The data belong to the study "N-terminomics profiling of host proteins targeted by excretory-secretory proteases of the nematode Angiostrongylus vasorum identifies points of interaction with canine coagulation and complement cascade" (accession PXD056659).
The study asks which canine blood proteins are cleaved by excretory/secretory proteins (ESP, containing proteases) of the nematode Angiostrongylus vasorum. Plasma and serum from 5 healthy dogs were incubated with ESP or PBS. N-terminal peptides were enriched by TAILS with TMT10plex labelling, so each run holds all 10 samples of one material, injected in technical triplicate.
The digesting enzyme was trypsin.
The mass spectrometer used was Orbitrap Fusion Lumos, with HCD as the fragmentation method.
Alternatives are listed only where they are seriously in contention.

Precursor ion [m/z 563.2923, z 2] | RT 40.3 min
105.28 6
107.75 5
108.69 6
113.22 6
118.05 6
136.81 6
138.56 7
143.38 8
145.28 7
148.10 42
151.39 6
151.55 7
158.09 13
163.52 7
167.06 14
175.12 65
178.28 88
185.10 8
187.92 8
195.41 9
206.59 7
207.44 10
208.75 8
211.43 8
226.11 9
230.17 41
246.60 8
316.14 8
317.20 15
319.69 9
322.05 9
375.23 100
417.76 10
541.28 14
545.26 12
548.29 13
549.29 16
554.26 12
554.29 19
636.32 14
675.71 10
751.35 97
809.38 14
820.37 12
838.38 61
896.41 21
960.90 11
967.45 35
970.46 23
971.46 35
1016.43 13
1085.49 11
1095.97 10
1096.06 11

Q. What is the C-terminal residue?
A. R, that is, arginine.

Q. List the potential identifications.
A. [+229.1629]-SMTSDSLR [98%]

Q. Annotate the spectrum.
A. y1 175.12; y3 375.23; y7 809.38; b1 317.20; b3 549.29; b4 636.32; b5 751.35; b6 838.38; y1-NH3 158.09; b6-H2O 820.37; parent-H2O 2+ 554.29; whole tag 230.17

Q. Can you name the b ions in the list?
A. b1, b3, b4, b5 and b6.